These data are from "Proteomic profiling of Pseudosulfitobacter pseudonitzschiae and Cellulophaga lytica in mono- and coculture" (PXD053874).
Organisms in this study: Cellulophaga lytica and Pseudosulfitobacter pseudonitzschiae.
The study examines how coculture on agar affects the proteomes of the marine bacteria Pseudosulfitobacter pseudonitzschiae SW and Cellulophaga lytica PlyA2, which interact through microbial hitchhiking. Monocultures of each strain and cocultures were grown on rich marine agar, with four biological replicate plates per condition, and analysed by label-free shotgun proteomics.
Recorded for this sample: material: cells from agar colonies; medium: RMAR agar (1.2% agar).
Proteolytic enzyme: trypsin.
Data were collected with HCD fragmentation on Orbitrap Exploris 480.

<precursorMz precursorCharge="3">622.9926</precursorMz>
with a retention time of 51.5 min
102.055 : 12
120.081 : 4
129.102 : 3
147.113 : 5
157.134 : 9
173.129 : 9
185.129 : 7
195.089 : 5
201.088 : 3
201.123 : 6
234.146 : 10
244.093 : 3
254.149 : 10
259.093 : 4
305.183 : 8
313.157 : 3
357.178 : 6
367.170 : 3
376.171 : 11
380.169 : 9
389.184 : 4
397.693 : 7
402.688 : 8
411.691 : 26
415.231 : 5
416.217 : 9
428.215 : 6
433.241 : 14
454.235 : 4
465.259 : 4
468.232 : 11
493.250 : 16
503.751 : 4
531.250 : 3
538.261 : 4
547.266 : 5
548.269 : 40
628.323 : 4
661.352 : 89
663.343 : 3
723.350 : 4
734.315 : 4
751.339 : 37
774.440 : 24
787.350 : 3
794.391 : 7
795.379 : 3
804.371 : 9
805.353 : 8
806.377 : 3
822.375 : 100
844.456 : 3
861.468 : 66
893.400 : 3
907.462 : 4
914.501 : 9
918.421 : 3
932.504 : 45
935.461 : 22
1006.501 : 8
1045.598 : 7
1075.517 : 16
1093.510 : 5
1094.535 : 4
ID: GHNALEEALASILDQASK
Chance of being right: 0.99
Elemental formula: C79H131N23O29 | Monoisotopic mass: 1865.9483 Da | Precursor error: +4.1 ppm | Intensity explained: 90% | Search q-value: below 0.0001 | Protein match: Glutamate synthase [NADPH] large chain (Celly_2035, F0RDU6) | Protein positions: 596-613 | Neutral mass: 1865.956 Da | Order not fixed by the main ion series: G1-H2, N3-A4
Identified fragments: 102.06 is imm E, 129.10 is y1-H2O, 147.11 is y1, 157.13 is int. AL-CO, 173.13 is int. SI-CO, 185.13 is int. AL, 195.09 is b2, 201.09 is int. EA, 201.12 is int. SI, 234.15 is y2, 244.09 is int. DQ, 259.09 is int. EE, 305.18 is y3, 357.18 is int. LDQ, 367.17 is b7-H2O++, 376.17 is b7++, 380.17 is b4, 402.69 is b8-H2O++, 411.69 is b8++, 415.23 is y4-H2O, 416.22 is y4-NH3, 428.22 is int. NALE, 433.24 is y4, 465.26 is a5, 468.23 is b9++, 493.25 is b5, 503.75 is b10++, 538.26 is b11-H2O++, 547.27 is b11++, 548.27 is y5, 661.35 is y6, 734.32 is b7-NH3, 751.34 is b7, 774.44 is y7, 804.37 is b8-H2O, 805.35 is b8-NH3, 822.38 is b8, 861.47 is y8, 907.46 is a9, 914.50 is y9-H2O, 918.42 is b9-NH3, 932.50 is y9, 935.46 is b9, 1006.50 is b10, 1045.60 is y10, 1075.52 is b11-H2O